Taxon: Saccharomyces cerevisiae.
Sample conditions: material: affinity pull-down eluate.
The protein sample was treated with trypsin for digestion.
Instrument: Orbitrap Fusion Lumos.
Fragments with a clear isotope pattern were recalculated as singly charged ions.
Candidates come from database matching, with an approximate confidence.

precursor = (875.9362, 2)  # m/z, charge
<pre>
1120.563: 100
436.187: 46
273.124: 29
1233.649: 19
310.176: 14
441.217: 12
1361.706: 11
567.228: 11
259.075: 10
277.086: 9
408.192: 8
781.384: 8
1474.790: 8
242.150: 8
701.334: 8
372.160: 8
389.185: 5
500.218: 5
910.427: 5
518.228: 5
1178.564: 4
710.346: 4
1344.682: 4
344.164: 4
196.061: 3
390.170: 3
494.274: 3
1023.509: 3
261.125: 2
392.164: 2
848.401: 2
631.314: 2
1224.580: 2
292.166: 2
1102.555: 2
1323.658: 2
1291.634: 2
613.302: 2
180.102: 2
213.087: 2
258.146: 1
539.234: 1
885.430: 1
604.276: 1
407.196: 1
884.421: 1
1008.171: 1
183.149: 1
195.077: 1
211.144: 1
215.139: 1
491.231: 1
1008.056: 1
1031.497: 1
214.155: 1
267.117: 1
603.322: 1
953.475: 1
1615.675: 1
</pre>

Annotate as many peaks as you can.
494.274 is y4, 710.346 is y6, 781.384 is y7, 910.427 is y8, 1023.509 is y9, 1120.563 is y10, 1233.649 is y11, 1361.706 is y12, 1474.790 is y13, 277.086 is b2, 390.170 is b3, 518.228 is b4, 631.314 is b5, 1102.555 is y10-H2O, 1344.682 is y12-NH3, 213.087 is b2-CH4SO, 259.075 is b2-H2O, 372.160 is b3-H2O, 500.218 is b4-H2O, 613.302 is b5-H2O, 603.322 is a5, 183.149 is internal-LP-CO, 211.144 is internal-LP, 214.155 is internal-IQ-CO, 242.150 is internal-IQ, 261.125 is internal-M[+15.9949]I, 389.185 is internal-M[+15.9949]IQ

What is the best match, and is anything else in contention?
EM[+15.9949]IQLPLEASETFAR (almost certain, 99%)

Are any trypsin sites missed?
None.